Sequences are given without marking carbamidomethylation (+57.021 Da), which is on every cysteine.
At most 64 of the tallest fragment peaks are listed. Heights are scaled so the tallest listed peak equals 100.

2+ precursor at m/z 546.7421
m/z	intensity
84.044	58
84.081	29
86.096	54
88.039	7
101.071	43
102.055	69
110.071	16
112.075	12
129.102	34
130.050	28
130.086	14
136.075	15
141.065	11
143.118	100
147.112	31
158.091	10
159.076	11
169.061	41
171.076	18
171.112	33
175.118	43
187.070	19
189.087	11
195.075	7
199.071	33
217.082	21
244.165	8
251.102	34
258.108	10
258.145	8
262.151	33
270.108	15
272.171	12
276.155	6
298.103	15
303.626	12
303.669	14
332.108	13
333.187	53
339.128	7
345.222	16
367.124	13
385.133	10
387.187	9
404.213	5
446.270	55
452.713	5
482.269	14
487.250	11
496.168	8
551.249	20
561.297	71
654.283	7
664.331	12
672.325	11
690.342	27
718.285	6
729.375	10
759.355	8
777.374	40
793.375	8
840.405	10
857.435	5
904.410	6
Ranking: {"EGESEDLASR": "99%"}
Monoisotopic mass: 1091.4731 Da; Precursor mass error: -3.2 ppm; Share of listed intensity explained: 52%; Backbone bonds with an ion: 8 of 9; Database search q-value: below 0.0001; Precursor neutral mass: 1091.470 Da
What each peak is:
y1: 175.118
y2: 262.151
y3: 333.187
y4: 446.270
y5: 561.297
y6: 690.342
y7: 777.374
b2: 187.070
y1-17: 158.091
y6-18: 672.325
y7-18: 759.355
b2-18: 169.061
b3-18: 298.103
b4-18: 385.133
a1: 102.055
a2: 159.076
int ES-28: 189.087
int ES-18: 199.071
int ES: 217.082
int SED: 332.108
int DLAS: 387.187
imm(E-18): 84.044
imm(L/I): 86.096
imm(D): 88.039

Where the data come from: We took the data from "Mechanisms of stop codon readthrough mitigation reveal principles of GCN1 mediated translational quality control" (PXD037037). Organisms in this study: Caenorhabditis elegans and Homo sapiens. Digestion: trypsin. Recorded with HCD fragmentation (instrument: Q Exactive HF).